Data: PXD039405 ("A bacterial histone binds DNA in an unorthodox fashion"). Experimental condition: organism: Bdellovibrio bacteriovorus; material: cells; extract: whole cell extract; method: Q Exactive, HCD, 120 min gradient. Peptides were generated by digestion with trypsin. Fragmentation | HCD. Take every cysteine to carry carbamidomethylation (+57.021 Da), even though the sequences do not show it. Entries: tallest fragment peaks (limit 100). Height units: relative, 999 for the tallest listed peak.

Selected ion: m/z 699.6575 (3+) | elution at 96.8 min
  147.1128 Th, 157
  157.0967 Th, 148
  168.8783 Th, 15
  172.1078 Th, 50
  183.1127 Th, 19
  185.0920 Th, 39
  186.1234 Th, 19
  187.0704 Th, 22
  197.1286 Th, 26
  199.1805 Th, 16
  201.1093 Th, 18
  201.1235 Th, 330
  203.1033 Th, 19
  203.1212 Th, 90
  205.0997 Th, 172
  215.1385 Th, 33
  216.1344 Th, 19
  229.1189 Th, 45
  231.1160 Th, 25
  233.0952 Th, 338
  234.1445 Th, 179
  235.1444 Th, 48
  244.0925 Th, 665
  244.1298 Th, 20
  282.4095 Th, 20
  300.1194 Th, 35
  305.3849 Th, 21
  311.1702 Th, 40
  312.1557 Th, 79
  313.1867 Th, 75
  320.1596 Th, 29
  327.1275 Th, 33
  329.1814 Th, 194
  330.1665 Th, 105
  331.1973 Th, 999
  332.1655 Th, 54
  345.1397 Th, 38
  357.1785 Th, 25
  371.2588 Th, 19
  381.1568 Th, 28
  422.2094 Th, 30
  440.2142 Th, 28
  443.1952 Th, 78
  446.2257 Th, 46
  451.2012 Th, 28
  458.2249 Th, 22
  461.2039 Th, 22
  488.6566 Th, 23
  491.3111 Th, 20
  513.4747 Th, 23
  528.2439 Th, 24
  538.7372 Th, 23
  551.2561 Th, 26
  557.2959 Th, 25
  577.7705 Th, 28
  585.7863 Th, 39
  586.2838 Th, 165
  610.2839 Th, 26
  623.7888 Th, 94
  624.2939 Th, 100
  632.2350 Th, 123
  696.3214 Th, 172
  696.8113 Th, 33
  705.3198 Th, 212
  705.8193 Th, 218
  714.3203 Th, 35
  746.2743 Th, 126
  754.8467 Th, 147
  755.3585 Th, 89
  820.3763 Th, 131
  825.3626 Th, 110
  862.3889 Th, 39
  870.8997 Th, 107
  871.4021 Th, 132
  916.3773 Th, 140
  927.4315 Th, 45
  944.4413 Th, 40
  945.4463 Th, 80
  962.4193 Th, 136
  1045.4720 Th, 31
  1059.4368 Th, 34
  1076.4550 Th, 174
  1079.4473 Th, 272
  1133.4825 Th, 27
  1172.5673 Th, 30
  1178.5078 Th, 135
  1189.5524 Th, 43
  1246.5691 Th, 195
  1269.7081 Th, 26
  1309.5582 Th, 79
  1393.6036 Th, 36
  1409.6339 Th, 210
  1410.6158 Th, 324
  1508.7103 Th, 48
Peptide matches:
#1 GADITMVYGINHESYDPSK (confidence 0.50)
#2 GADLTMVYGINHESYDPSK (confidence 0.50)
Precursor neutral mass: 2095.951 Da
Annotated peaks (best match):
  147.1128 y1
  157.0967 y3-H2O++
  185.0920 int(PS)
  187.0704 int(AD)
  197.1286 int(IT-H2O)
  201.1235 int(DI-CO)
  203.1212 int(MV-CO)
  205.0997 int(TM-CO)
  215.1385 int(IT)
  216.1344 y2-H2O
  229.1189 int(DI)
  231.1160 int(MV)
  233.0952 int(TM)
  234.1445 y2
  244.0925 b3
  300.1194 int(DPS)
  312.1557 int(DIT-H2O)
  313.1867 y3-H2O
  320.1596 int(VYG)
  329.1814 a4
  330.1665 int(DIT)
  331.1973 y3
  332.1655 int(TMV)
  357.1785 b4
  440.2142 b5-H2O
  446.2257 y4
  451.2012 int(MVYG)
  458.2249 b5
  461.2039 int(DITM)
  538.7372 y9++
  623.7888 y11++
  624.2939 y11++ isotope
  696.3214 y6
  696.8113 y12-NH3++
  705.3198 y12++
  705.8193 y12++ isotope
  754.8467 y13++
  820.3763 y14++
  825.3626 y7
  862.3889 y15-NH3++
  870.8997 y15++
  871.4021 y15++ isotope
  927.4315 y16++
  962.4193 y8
  1059.4368 y9-NH3
  1076.4550 y9
  1189.5524 y10
  1246.5691 y11
  1409.6339 y12
  1508.7103 y13